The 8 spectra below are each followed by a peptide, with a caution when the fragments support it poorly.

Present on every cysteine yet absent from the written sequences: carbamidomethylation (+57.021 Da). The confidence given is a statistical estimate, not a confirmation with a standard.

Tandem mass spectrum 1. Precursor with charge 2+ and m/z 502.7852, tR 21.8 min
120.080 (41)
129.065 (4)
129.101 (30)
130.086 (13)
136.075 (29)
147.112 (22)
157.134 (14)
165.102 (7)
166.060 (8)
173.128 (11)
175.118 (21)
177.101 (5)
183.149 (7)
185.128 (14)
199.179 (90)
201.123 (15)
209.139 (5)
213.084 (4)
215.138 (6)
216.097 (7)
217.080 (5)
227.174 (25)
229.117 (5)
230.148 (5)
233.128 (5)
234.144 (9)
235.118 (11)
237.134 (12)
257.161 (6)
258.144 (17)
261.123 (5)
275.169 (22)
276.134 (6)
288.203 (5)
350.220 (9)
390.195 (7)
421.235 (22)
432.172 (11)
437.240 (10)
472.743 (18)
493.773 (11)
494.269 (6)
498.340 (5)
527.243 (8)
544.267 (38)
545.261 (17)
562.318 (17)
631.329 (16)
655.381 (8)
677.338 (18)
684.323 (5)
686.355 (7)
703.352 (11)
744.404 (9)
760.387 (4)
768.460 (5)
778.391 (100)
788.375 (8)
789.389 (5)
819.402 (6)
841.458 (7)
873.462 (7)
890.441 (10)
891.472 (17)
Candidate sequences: {"LLTDSQISK": "98%"}
Elemental formula: C43H77N11O16; Theoretical neutral mass: 1003.5550 Da; Bond coverage: 6 of 8; From protein: Serine/threonine-protein kinase pak-1 (pak-1, Q17850); Measured neutral mass: 1003.556 Da
Assigned peaks:
120.080 (41) (none)
129.065 (4) (none)
129.101 (30) (y1-H2O)
130.086 (13) (y1-NH3)
136.075 (29) (none)
147.112 (22) (y1)
157.134 (14) (none)
165.102 (7) (none)
166.060 (8) (none)
173.128 (11) (none)
175.118 (21) (none)
177.101 (5) (none)
183.149 (7) (none)
185.128 (14) (none)
199.179 (90) (a2)
201.123 (15) (none)
209.139 (5) (none)
213.084 (4) (none)
215.138 (6) (none)
216.097 (7) (none)
217.080 (5) (none)
227.174 (25) (b2)
229.117 (5) (none)
230.148 (5) (none)
233.128 (5) (none)
234.144 (9) (y2)
235.118 (11) (none)
237.134 (12) (none)
257.161 (6) (none)
258.144 (17) (none)
261.123 (5) (none)
275.169 (22) (none)
276.134 (6) (none)
288.203 (5) (none)
350.220 (9) (none)
390.195 (7) (none)
421.235 (22) (none)
432.172 (11) (internal TDSQ)
437.240 (10) (y8-H2O(2+))
472.743 (18) (none)
493.773 (11) (precursor-H2O(2+))
494.269 (6) (precursor-NH3(2+))
498.340 (5) (none)
527.243 (8) (none)
544.267 (38) (none)
545.261 (17) (none)
562.318 (17) (y5)
631.329 (16) (none)
655.381 (8) (none)
677.338 (18) (y6)
684.323 (5) (none)
686.355 (7) (none)
703.352 (11) (none)
744.404 (9) (none)
760.387 (4) (y7-H2O)
768.460 (5) (none)
778.391 (100) (y7)
788.375 (8) (none)
789.389 (5) (none)
819.402 (6) (none)
841.458 (7) (none)
873.462 (7) (y8-H2O)
890.441 (10) (none)
891.472 (17) (y8)

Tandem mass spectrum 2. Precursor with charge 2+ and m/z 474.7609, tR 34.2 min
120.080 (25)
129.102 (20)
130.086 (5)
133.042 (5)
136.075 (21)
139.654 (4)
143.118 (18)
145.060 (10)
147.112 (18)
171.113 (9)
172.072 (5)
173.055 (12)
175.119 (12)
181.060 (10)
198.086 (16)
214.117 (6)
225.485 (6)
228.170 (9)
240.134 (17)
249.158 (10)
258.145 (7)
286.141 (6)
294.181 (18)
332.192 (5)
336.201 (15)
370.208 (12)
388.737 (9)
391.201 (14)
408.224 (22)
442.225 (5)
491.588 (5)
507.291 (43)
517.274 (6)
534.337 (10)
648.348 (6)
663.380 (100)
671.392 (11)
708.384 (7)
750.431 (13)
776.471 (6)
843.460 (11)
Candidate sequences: {"NVEVVNFK": "85%", "other": "15%"}
Elemental formula: C43H69N11O13; Theoretical neutral mass: 947.5076 Da; Bond coverage: 5 of 7; From protein: Uncharacterized protein (CELE_F52B10.3, A0A0K3AYG0); Measured neutral mass: 947.507 Da
Assigned peaks:
120.080 (25) (immonium F)
129.102 (20) (y1-H2O)
130.086 (5) (y1-NH3)
133.042 (5) (none)
136.075 (21) (none)
139.654 (4) (none)
143.118 (18) (none)
145.060 (10) (none)
147.112 (18) (y1)
171.113 (9) (none)
172.072 (5) (none)
173.055 (12) (none)
175.119 (12) (none)
181.060 (10) (none)
198.086 (16) (none)
214.117 (6) (b2)
225.485 (6) (none)
228.170 (9) (none)
240.134 (17) (none)
249.158 (10) (none)
258.145 (7) (none)
286.141 (6) (none)
294.181 (18) (y2)
332.192 (5) (none)
336.201 (15) (none)
370.208 (12) (none)
388.737 (9) (none)
391.201 (14) (y3-NH3)
408.224 (22) (y3)
442.225 (5) (b4)
491.588 (5) (none)
507.291 (43) (y4)
517.274 (6) (none)
534.337 (10) (none)
648.348 (6) (none)
663.380 (100) (none)
671.392 (11) (none)
708.384 (7) (none)
750.431 (13) (none)
776.471 (6) (none)
843.460 (11) (none)

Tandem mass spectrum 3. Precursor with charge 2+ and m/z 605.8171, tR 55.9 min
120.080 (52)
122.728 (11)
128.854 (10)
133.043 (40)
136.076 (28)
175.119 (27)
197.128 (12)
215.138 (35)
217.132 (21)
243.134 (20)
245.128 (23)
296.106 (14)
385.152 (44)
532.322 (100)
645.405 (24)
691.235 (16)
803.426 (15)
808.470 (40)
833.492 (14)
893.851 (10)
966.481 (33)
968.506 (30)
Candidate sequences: {"ELCYLPFIR": "95%"}
Elemental formula: C57H87N13O14S; Theoretical neutral mass: 1209.6216 Da; Bond coverage: 5 of 8; From protein: DUF3453 domain-containing protein (symk-1, O16929); Measured neutral mass: 1209.620 Da
Assigned peaks:
120.080 (52) (immonium F)
122.728 (11) (none)
128.854 (10) (none)
133.043 (40) (immonium C(cam))
136.076 (28) (immonium Y)
175.119 (27) (y1)
197.128 (12) (none)
215.138 (35) (a2)
217.132 (21) (internal PF-CO)
243.134 (20) (b2)
245.128 (23) (internal PF)
296.106 (14) (none)
385.152 (44) (b3-H2O)
532.322 (100) (y4)
645.405 (24) (y5)
691.235 (16) (none)
803.426 (15) (none)
808.470 (40) (y6)
833.492 (14) (none)
893.851 (10) (none)
966.481 (33) (none)
968.506 (30) (y7)

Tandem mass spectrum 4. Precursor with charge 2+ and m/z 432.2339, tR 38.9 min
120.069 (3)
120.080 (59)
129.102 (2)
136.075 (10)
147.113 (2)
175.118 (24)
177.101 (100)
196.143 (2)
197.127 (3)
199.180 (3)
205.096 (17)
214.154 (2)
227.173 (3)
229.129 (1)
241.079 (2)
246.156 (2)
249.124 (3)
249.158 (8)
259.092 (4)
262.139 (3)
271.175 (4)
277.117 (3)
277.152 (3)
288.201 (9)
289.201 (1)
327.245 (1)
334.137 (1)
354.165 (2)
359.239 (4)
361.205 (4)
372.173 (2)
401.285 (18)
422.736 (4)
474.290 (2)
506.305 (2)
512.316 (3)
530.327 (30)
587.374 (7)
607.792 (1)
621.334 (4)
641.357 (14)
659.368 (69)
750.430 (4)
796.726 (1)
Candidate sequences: {"GFEELIR": "85%", "other": "15%"}
Elemental formula: C39H62N10O12; Theoretical neutral mass: 862.4549 Da; Bond coverage: 5 of 6; From protein: Phosphatidylinositol-3,5-bisphosphate 3-phosphatase MTMR3 (mtm-3, Q22712); Measured neutral mass: 862.453 Da
Assigned peaks:
120.069 (3) (none)
120.080 (59) (immonium F)
129.102 (2) (none)
136.075 (10) (none)
147.113 (2) (none)
175.118 (24) (y1)
177.101 (100) (a2)
196.143 (2) (none)
197.127 (3) (none)
199.180 (3) (internal LI-CO)
205.096 (17) (b2)
214.154 (2) (none)
227.173 (3) (internal LI)
229.129 (1) (none)
241.079 (2) (internal EE-H2O)
246.156 (2) (none)
249.124 (3) (internal FE-CO)
249.158 (8) (none)
259.092 (4) (internal EE)
262.139 (3) (none)
271.175 (4) (y2-NH3)
277.117 (3) (internal FE)
277.152 (3) (none)
288.201 (9) (y2)
289.201 (1) (none)
327.245 (1) (none)
334.137 (1) (b3)
354.165 (2) (internal EEL-H2O)
359.239 (4) (none)
361.205 (4) (none)
372.173 (2) (internal EEL)
401.285 (18) (y3)
422.736 (4) (none)
474.290 (2) (none)
506.305 (2) (none)
512.316 (3) (y4-H2O)
530.327 (30) (y4)
587.374 (7) (none)
607.792 (1) (none)
621.334 (4) (none)
641.357 (14) (y5-H2O)
659.368 (69) (y5)
750.430 (4) (none)
796.726 (1) (none)

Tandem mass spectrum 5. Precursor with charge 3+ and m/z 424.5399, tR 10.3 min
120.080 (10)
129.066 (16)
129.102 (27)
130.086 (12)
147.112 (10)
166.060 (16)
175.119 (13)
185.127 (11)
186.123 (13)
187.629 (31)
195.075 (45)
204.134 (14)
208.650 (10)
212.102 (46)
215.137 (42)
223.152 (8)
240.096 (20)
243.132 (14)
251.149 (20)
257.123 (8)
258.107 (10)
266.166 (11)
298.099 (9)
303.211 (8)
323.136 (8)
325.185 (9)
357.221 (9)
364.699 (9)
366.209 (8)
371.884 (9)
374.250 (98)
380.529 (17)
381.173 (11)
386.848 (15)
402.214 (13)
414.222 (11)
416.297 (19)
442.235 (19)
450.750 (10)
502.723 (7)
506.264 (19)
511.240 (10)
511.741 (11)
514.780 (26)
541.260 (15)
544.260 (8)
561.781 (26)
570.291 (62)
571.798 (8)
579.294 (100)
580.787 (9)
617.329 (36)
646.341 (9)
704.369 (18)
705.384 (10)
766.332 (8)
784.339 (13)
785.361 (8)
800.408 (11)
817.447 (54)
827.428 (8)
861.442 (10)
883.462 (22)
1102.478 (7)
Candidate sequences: {"LHCSQDDLRK": "75%", "other": "25%"}
Measured neutral mass: 1270.598 Da
Assigned peaks:
120.080 (10) (none)
129.066 (16) (none)
129.102 (27) (y1-H2O)
130.086 (12) (y1-NH3)
147.112 (10) (y1)
166.060 (16) (none)
175.119 (13) (none)
185.127 (11) (none)
186.123 (13) (none)
187.629 (31) (none)
195.075 (45) (none)
204.134 (14) (none)
208.650 (10) (y3(2+))
212.102 (46) (none)
215.137 (42) (none)
223.152 (8) (a2)
240.096 (20) (none)
243.132 (14) (none)
251.149 (20) (b2)
257.123 (8) (none)
258.107 (10) (none)
266.166 (11) (y4(2+))
298.099 (9) (none)
303.211 (8) (y2)
323.136 (8) (none)
325.185 (9) (none)
357.221 (9) (none)
364.699 (9) (none)
366.209 (8) (none)
371.884 (9) (none)
374.250 (98) (none)
380.529 (17) (none)
381.173 (11) (none)
386.848 (15) (y9(3+))
402.214 (13) (none)
414.222 (11) (none)
416.297 (19) (y3)
442.235 (19) (none)
450.750 (10) (none)
502.723 (7) (y8-NH3(2+))
506.264 (19) (none)
511.240 (10) (y8(2+))
511.741 (11) (y8(2+)+i)
514.780 (26) (none)
541.260 (15) (none)
544.260 (8) (none)
561.781 (26) (none)
570.291 (62) (none)
571.798 (8) (none)
579.294 (100) (none)
580.787 (9) (none)
617.329 (36) (none)
646.341 (9) (y5)
704.369 (18) (none)
705.384 (10) (none)
766.332 (8) (none)
784.339 (13) (none)
785.361 (8) (none)
800.408 (11) (none)
817.447 (54) (none)
827.428 (8) (none)
861.442 (10) (y7)
883.462 (22) (none)
1102.478 (7) (none)

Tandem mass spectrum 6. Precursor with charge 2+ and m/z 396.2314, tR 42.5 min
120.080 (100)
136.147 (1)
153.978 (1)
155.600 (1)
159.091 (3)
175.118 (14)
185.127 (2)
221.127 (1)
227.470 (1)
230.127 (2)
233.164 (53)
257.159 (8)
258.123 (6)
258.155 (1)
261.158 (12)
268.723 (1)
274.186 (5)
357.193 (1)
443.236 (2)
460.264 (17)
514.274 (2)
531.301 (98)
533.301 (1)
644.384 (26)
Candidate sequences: no confident match
Measured neutral mass: 790.448 Da

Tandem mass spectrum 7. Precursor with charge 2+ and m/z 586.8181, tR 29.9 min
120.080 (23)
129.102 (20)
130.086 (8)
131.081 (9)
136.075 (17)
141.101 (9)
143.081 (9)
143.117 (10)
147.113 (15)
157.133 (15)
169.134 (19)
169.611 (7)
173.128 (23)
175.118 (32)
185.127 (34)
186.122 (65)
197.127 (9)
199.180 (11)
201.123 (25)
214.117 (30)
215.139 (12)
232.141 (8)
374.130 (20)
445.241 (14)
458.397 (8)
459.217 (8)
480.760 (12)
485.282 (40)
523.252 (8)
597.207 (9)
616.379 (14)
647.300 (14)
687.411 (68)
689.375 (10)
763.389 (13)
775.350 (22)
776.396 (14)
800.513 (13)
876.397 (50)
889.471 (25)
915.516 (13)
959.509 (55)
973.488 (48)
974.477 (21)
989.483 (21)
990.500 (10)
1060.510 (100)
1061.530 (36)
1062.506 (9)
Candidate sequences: no confident match
Measured neutral mass: 1171.622 Da

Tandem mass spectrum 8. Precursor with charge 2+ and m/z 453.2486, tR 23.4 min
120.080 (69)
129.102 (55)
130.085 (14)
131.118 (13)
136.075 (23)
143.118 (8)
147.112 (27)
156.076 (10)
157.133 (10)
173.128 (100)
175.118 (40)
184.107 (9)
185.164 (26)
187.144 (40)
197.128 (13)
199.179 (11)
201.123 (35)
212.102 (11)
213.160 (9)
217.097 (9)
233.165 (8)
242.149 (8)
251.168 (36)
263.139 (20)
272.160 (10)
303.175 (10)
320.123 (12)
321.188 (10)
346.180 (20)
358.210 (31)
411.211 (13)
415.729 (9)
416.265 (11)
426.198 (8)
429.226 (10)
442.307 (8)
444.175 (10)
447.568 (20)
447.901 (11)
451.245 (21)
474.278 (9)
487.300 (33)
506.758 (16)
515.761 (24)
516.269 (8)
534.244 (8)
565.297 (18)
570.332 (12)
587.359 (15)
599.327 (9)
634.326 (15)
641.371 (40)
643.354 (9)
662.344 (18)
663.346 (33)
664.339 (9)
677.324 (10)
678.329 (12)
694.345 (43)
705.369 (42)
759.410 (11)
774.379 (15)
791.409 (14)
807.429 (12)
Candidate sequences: {"SLAM[+15.9949]ALQR": "90%"}
Elemental formula: C37H68N12O12S; Theoretical neutral mass: 904.4800 Da; Bond coverage: 6 of 7; From protein: Cell death protein 4 (ced-4, P30429); Measured neutral mass: 904.483 Da
Assigned peaks:
120.080 (69) (none)
129.102 (55) (none)
130.085 (14) (none)
131.118 (13) (none)
136.075 (23) (none)
143.118 (8) (none)
147.112 (27) (none)
156.076 (10) (none)
157.133 (10) (none)
173.128 (100) (a2)
175.118 (40) (y1)
184.107 (9) (none)
185.164 (26) (none)
187.144 (40) (none)
197.128 (13) (none)
199.179 (11) (none)
201.123 (35) (b2)
212.102 (11) (none)
213.160 (9) (none)
217.097 (9) (none)
233.165 (8) (none)
242.149 (8) (none)
251.168 (36) (none)
263.139 (20) (none)
272.160 (10) (b3)
303.175 (10) (y2)
320.123 (12) (none)
321.188 (10) (none)
346.180 (20) (none)
358.210 (31) (none)
411.211 (13) (none)
415.729 (9) (none)
416.265 (11) (y3)
426.198 (8) (none)
429.226 (10) (none)
442.307 (8) (none)
444.175 (10) (none)
447.568 (20) (none)
447.901 (11) (none)
451.245 (21) (none)
474.278 (9) (none)
487.300 (33) (y4)
506.758 (16) (none)
515.761 (24) (none)
516.269 (8) (none)
534.244 (8) (none)
565.297 (18) (none)
570.332 (12) (y5-CH4SO)
587.359 (15) (none)
599.327 (9) (none)
634.326 (15) (y5)
641.371 (40) (y6-CH4SO)
643.354 (9) (none)
662.344 (18) (none)
663.346 (33) (none)
664.339 (9) (none)
677.324 (10) (none)
678.329 (12) (none)
694.345 (43) (none)
705.369 (42) (y6)
759.410 (11) (none)
774.379 (15) (none)
791.409 (14) (none)
807.429 (12) (none)

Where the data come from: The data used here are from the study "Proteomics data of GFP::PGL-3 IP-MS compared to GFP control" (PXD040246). The sample originates from Caenorhabditis elegans. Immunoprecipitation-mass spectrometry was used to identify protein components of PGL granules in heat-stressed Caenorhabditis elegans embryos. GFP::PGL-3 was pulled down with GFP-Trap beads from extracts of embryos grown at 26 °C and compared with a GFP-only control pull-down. Embryo extracts incubated with GFP-Trap beads, washed, boiled in SDS buffer, SDS-PAGE and in-gel digestion; nanoLC (C18, 73-min gradient) on Orbitrap Exploris 480 with FAIMS Pro (CV -45/-65), DDA, label-free quantification. Sample details: material: embryos; treatment: heat stress (26 °C); extract: GFP-Trap immunoprecipitation. The protein sample was treated with trypsin for digestion. MS/MS on Orbitrap Exploris 480, fragmentation by HCD.